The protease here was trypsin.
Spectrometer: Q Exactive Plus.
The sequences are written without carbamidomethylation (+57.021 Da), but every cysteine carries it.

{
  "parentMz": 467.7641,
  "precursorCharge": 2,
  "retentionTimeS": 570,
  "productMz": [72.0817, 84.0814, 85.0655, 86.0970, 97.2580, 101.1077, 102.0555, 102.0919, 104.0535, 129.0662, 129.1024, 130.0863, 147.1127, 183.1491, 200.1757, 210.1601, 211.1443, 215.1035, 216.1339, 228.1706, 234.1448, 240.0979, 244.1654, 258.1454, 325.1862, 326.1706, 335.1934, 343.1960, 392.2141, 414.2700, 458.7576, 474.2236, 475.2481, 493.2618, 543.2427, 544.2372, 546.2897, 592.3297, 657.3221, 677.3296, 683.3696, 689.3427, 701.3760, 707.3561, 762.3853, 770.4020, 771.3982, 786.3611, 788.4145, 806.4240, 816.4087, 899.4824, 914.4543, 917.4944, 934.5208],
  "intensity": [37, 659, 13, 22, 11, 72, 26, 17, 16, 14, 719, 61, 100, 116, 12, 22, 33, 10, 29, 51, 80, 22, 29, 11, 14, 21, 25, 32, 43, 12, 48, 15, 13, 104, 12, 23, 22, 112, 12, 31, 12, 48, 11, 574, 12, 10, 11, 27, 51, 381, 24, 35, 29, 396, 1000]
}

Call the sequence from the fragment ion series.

With m/z 467.7641 and charge 2+, the precursor has a neutral mass of 933.514 Da.

The y-ion series, read from the C-terminus, with a start of 19.018 (water plus a proton):
y1 147.1127: +128.0949 = K
y2 234.1448: +87.0321 = S
y3 335.1934: +101.0486 = T
y4 392.2141: +57.0207 = G
y5 493.2618: +101.0477 = T
y6 592.3297: +99.0679 = V
y7 707.3561: +115.0264 = D
y8 806.4240: +99.0679 = V
Delta mass, final y ion to intact peptide (MH+): 128.10 = K

In the b series, reading runs from the N-terminus and begins at a proton (1.007):
b2 228.1706: +227.1633 = a gap that could be K + V
b3 343.1960: +115.0254 = D
b ion 701.3760: +358.1800 = an unassigned stretch
b ion 788.4145: +87.0385 = S
The whole peptide (MH+ - H2O) lies 128.10 above the last b ion, matching K

So the match is KVDVTGTSK, and its mass works out to 933.513 Da.

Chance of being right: 99%
Interpreted peaks: Imm-V (72.08), Imm-K-NH3 (84.08), a1 (101.11), y1-H2O (129.10), y1-NH3 (130.09), y1 (147.11), a2 (200.18), b2-H2O (210.16), b2-NH3 (211.14), y2-H2O (216.13), b2 (228.17), y2 (234.14), VTG internal (258.15), b3-H2O (325.19), b3-NH3 (326.17), y3 (335.19), b3 (343.20), y4 (392.21), precursor-H2O 2+ (458.76), y5-H2O (475.25), y5 (493.26), y6 (592.33), b7-H2O (683.37), y7-H2O (689.34), b7 (701.38), y7 (707.36), b8-H2O (770.40), b8 (788.41), y8 (806.42), precursor (934.52)